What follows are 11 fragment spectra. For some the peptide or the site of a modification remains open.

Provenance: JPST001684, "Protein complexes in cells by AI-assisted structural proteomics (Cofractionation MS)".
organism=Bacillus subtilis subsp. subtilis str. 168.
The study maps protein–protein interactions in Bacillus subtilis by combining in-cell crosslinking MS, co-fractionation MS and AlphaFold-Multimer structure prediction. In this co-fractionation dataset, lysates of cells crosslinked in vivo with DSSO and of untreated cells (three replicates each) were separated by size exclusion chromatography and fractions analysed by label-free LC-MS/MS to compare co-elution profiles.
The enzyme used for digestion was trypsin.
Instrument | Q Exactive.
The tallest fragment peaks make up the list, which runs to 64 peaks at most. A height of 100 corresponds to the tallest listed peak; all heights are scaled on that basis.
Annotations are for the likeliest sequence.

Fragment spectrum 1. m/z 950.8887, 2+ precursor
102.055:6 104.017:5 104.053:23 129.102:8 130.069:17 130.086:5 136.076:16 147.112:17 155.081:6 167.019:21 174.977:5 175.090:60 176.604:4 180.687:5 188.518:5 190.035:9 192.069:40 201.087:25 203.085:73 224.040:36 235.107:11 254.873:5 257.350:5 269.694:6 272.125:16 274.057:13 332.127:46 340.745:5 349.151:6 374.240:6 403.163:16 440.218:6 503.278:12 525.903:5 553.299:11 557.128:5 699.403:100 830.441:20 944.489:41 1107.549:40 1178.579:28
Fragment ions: -
Sequence: no confident match

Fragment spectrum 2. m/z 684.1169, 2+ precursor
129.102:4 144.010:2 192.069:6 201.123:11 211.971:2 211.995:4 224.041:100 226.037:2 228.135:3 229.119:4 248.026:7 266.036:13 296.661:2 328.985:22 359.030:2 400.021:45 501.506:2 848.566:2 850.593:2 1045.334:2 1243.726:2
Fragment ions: -
Sequence: not identified

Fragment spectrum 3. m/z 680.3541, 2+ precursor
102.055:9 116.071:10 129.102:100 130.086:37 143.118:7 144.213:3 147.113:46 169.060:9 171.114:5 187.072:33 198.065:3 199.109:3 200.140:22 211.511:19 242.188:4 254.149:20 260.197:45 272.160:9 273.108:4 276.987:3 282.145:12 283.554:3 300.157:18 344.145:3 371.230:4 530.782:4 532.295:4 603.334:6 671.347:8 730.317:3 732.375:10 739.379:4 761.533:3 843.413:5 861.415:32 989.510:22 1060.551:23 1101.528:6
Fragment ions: -
Sequence: none found

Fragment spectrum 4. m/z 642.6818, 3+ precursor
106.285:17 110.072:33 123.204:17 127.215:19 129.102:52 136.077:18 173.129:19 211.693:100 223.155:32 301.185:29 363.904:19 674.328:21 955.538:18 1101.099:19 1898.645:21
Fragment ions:
m/z 110.07: H immonium
m/z 129.10: b2++
m/z 136.08: Y immonium
Sequence: KKQYLFSHLMGFIEGK - 0.50 / other - 0.50

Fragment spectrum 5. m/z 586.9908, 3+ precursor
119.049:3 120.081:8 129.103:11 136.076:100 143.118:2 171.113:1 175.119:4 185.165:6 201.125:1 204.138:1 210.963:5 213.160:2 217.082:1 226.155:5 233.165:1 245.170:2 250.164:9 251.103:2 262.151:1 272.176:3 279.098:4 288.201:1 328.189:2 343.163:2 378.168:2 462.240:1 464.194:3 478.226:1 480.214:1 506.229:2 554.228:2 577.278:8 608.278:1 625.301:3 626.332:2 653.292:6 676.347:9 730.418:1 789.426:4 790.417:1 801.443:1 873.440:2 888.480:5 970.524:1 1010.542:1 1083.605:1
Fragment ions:
m/z 120.08: F immonium
m/z 175.12: y1
m/z 464.19: y3
m/z 577.28: y4
m/z 676.35: y5
m/z 789.43: y6
m/z 970.52: b9
m/z 1083.61: b10
Sequence: VKPALEQGFIVLC[+71.0371]DR - 0.90

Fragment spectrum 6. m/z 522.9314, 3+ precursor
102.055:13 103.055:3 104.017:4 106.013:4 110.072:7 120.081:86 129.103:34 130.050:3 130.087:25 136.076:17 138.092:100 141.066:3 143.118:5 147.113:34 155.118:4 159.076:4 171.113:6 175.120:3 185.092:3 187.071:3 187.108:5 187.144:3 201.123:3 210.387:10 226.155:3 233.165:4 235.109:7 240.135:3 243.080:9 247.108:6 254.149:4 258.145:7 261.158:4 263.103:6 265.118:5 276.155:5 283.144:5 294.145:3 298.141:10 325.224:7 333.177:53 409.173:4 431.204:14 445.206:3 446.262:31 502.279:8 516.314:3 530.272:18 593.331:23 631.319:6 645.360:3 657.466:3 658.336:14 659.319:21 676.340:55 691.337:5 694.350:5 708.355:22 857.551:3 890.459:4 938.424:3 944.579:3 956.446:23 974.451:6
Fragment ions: -
Sequence: unidentified

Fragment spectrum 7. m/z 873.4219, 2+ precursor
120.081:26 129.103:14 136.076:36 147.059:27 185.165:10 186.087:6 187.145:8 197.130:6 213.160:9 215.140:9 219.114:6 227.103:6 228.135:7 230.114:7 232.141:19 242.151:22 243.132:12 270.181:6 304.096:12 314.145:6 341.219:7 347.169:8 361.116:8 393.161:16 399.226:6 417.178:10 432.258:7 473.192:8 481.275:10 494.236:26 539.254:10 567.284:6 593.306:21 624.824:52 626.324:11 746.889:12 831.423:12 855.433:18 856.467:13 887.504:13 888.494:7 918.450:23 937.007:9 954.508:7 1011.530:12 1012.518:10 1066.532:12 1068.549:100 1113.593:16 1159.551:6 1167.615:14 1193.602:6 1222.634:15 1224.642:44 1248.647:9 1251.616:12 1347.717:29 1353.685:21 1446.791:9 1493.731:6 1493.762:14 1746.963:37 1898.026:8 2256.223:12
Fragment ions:
m/z 120.08: F immonium
m/z 136.08: Y immonium
m/z 219.11: b2
m/z 232.14: y2
m/z 347.17: y3
m/z 361.12: internal-C[+71.0371]EG
m/z 393.16: b3
m/z 494.24: y4
m/z 593.31: y5
m/z 855.43: y7
m/z 954.51: y8
m/z 1011.53: y9
m/z 1068.55: y10
m/z 1167.62: y11
m/z 1224.64: y12
m/z 1353.69: y13
Sequence: FAC[+71.0371]EGVGGVYVVFDGR - 0.90

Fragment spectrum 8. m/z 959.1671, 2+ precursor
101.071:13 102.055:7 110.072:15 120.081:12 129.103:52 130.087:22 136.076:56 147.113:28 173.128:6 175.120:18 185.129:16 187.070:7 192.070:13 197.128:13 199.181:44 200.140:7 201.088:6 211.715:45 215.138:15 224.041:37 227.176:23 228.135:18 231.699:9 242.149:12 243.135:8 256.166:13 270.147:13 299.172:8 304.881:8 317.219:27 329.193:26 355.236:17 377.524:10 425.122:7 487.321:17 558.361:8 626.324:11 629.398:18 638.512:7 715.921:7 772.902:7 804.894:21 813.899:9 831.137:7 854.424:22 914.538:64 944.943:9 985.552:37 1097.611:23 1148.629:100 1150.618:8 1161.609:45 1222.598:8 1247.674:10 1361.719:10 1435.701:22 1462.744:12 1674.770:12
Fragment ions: -
Sequence: no reliable match

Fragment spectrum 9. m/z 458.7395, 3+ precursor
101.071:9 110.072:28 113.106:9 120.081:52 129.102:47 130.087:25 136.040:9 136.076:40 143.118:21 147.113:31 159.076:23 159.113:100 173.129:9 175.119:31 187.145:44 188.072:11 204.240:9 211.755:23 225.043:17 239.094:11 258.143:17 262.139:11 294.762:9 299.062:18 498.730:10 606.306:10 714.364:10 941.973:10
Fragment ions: -
Sequence: not identified

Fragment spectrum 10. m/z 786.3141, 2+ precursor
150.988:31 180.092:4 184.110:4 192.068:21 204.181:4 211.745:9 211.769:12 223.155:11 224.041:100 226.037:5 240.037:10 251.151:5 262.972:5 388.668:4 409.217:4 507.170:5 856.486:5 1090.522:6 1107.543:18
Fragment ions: -
Sequence: no reliable match

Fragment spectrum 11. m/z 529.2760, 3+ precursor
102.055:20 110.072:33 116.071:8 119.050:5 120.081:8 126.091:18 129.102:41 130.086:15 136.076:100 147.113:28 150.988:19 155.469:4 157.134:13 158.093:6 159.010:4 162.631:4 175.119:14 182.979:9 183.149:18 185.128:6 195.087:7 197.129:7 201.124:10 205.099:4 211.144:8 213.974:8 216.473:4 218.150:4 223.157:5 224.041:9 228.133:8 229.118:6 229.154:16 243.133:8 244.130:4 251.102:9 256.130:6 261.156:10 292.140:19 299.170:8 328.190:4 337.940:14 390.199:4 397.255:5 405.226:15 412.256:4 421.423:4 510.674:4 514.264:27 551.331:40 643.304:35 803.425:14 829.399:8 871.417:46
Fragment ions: -
Sequence: not identified